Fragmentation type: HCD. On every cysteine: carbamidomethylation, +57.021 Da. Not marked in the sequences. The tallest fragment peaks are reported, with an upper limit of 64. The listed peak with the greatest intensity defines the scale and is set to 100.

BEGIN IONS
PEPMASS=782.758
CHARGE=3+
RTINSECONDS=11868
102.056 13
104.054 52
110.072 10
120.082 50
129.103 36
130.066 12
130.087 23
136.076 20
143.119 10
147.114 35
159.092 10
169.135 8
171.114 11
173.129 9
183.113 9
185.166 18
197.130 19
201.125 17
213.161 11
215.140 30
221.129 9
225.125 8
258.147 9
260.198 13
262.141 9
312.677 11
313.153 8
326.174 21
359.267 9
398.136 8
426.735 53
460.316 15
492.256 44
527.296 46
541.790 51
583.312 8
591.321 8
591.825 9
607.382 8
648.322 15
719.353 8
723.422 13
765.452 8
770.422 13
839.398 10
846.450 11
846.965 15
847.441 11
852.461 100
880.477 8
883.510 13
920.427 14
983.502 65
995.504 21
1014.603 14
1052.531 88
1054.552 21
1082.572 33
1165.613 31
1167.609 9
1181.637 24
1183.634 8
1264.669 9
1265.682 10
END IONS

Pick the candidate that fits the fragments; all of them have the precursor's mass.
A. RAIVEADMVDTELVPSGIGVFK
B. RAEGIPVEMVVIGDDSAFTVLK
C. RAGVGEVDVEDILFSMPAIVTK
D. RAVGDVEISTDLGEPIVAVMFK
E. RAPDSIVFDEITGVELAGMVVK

The peptide is RAEGIPVEMVVIGDDSAFTVLK (B).

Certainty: 0.99
Peak labels: imm. E = 102.056 | imm. M = 104.054 | imm. F = 120.082 | y1-18 = 129.103 | y1-17 = 130.087 | GI-28 internal = 143.119 | y1 = 147.114 | PV-28 internal = 169.135 | GI internal = 171.114 | TV-28 internal = 173.129 | TV-18 internal = 183.113 | VI-28 internal = 185.166 | PV internal = 197.130 | TV internal = 201.125 | VI internal = 213.161 | y2 = 260.198 | b6^2 = 312.677 | PVE internal = 326.174 | y3 = 359.267 | b8^2 = 426.735 | y4 = 460.316 | b9^2 = 492.256 | b5 = 527.296 | b10^2 = 541.790 | y11^2 = 583.312 | b11^2 = 591.321 | b11^2 M+1 = 591.825 | y5 = 607.382 | b7 = 723.422 | y7 = 765.452 | b8 = 852.461 | y8 = 880.477 | b9 = 983.502 | y9 = 995.504 | y10 = 1052.531 | b10 = 1082.572 | y11 = 1165.613 | b11 = 1181.637 | y12 = 1264.669 | y12 M+1 = 1265.682